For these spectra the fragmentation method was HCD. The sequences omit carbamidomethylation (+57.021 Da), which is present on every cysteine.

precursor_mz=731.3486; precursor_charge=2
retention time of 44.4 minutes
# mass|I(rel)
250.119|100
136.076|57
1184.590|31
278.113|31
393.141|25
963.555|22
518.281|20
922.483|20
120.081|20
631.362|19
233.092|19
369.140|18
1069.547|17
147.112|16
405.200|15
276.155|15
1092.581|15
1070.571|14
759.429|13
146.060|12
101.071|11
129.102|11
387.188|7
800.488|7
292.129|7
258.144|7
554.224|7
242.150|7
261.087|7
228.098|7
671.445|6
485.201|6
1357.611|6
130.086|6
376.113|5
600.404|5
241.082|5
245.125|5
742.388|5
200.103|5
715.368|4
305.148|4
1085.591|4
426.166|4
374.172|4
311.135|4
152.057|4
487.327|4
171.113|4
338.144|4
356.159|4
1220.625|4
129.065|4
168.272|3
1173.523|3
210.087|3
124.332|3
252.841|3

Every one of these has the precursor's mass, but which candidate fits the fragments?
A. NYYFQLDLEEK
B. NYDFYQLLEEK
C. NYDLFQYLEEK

Option B.

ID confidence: 0.99
Matched peaks: imm(Q) at 101.071; imm(F) at 120.081; y1-H2O at 129.102; y1-NH3 at 130.086; imm(Y) at 136.076; y1 at 147.112; QL internal at 242.150; a2 at 250.119; y2-H2O at 258.144; b2-NH3 at 261.087; y2 at 276.155; b2 at 278.113; YQ internal at 292.129; b3-NH3 at 376.113; y3-H2O at 387.188; b3 at 393.141; y3 at 405.200; YDF internal at 426.166; y4 at 518.281; DFYQ internal at 554.224; y5 at 631.362; y6-NH3 at 742.388; y6 at 759.429; y7 at 922.483; y8 at 1069.547; y9 at 1184.590